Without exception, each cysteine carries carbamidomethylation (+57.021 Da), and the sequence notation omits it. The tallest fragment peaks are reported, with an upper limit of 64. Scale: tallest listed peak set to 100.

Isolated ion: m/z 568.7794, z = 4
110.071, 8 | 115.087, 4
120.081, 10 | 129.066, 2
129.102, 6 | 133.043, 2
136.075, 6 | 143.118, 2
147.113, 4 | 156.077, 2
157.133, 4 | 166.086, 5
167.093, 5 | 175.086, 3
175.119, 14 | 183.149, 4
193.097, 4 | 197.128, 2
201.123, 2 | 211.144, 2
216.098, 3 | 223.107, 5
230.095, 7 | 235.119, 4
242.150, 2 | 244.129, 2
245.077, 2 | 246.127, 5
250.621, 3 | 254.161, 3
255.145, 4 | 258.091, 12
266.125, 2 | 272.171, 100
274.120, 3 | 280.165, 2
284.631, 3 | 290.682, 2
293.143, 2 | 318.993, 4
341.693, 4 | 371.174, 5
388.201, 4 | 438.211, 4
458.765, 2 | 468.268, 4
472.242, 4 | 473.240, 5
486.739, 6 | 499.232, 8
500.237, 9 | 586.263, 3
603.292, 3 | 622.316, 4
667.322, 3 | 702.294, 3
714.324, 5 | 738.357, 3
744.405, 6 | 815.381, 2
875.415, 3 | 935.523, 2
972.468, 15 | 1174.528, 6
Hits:
- RGNERPSPTVRPGGDTEPRR, carrying a calcium ion in place of two protons (+37.947 Da) at an undetermined site - unlikely, 25%
Neutral mass: 2271.088 Da
What each peak is:
ion	m/z
y1	175.119
y13++	738.357
b3-NH3++	156.077

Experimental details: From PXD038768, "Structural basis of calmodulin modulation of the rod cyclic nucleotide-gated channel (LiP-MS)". Sampled organism(s): Bos taurus. Sample conditions: material: rod outer segment membranes. Proteolysis was carried out with trypsin. Acquisition details: instrument Orbitrap Exploris 480, fragmentation HCD.